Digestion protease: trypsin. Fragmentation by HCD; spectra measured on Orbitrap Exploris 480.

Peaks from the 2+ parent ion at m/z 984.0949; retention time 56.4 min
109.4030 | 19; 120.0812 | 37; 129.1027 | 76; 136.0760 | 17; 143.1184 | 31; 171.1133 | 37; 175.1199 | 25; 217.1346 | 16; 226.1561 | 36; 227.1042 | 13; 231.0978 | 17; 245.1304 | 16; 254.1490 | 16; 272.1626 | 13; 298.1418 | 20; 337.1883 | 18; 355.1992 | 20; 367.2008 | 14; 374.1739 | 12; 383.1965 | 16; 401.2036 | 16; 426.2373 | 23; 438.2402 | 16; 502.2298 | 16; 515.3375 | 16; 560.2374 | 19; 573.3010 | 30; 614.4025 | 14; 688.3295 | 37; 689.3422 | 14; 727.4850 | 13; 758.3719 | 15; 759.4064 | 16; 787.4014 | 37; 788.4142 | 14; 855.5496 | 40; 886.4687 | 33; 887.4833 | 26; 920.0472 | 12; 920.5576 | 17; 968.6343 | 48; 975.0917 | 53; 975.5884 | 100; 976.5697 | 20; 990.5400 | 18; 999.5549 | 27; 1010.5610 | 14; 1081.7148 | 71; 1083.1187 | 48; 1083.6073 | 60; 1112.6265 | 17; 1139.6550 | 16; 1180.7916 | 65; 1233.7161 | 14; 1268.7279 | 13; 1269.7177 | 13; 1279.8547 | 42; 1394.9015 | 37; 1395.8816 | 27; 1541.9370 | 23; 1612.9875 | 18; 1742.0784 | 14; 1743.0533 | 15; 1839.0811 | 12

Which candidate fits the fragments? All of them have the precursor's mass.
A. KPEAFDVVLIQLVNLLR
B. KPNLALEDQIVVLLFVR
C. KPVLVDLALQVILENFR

Candidate A. The b and y ion matches total 21 for A, 4 for B and 4 for C.

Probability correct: 0.99
What each peak is: 975.5884 precursor-NH3²⁺ | 1081.7148 y9 | 1180.7916 y10 | 975.0917 precursor-H2O²⁺ | 968.6343 y8 | 1279.8547 y11 | 855.5496 y7 | 688.3295 b6 | 787.4014 b7 | 120.0812 immonium F | 226.1561 b2 | 886.4687 b8 | 573.3010 b5 | 999.5549 b9 | 175.1199 y1 | 426.2373 b4 | 1541.9370 y13 | 298.1418 internal PEA | 355.1992 b3 | 560.2374 internal PEAFD | 337.1883 b3-H2O | 1612.9875 y14 | 759.4064 a7 | 515.3375 y4 | 614.4025 y5 | 727.4850 y6 | 227.1042 internal PE | 1839.0811 y16 | 920.0472 y16²⁺